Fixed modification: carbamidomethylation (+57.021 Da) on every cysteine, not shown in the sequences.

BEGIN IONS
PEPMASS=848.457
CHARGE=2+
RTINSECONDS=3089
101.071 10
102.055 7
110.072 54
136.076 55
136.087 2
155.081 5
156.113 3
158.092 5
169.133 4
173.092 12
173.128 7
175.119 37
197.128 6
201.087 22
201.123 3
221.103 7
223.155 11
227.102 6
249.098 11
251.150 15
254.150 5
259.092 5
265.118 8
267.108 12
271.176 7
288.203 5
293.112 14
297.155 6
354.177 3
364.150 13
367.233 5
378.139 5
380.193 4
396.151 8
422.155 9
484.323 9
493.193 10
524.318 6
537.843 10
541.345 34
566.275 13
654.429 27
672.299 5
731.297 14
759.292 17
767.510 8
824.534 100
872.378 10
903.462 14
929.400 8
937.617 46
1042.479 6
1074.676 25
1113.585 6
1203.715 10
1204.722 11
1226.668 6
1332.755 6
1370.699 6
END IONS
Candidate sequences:
1. AEYEEHLGILGPVIR	very high, 99%
Mods: none
Chemical formula: C77H122N20O23
Explained intensity: 88%
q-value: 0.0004
Source protein: Coagulation factor V (F5, O88783)
Location: 1595-1609
Taxon: Mus musculus
Neutral mass: 1694.899 Da
Order not fixed by the main ion series: A1-E2, P12-V13
Ion assignments: y(1) 175.12; y(2) 288.20; y(4) 484.32; y(5) 541.35; y(6) 654.43; y(7) 767.51; y(8) 824.53; y(9) 937.62; y(10) 1074.68; y(10)^2 537.84; y(11) 1203.72; y(12) 1332.76; b(2) 201.09; b(3) 364.15; b(4) 493.19; b(6) 759.29; b(7) 872.38; b(8) 929.40; b(9) 1042.48; y(1)-NH3 158.09; y(2)-NH3 271.18; y(5)-NH3 524.32; a(2) 173.09; a(6) 731.30; internal-GP 155.08; internal-PV-CO 169.13; internal-PV 197.13; internal-HL-CO 223.16; internal-EH-H2O 249.10; internal-HL 251.15; internal-GPV 254.15; internal-EE 259.09; internal-EY-CO 265.12; internal-EH 267.11; internal-EY 293.11; internal-LGPV 367.23; internal-EEH-H2O 378.14; internal-EHL 380.19; internal-EEH 396.15; internal-EYE 422.16; Imm-E 102.06; Imm-H 110.07; Imm-Y 136.08; y(11)+i 1204.72

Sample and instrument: The sample originates from Mus musculus. Recorded for this sample: strain: CD1; material: plasma; extract: heparin-bound fraction; health: normal pancreas. The enzyme used for digestion was trypsin. The experiment used Q Exactive as its mass spectrometer.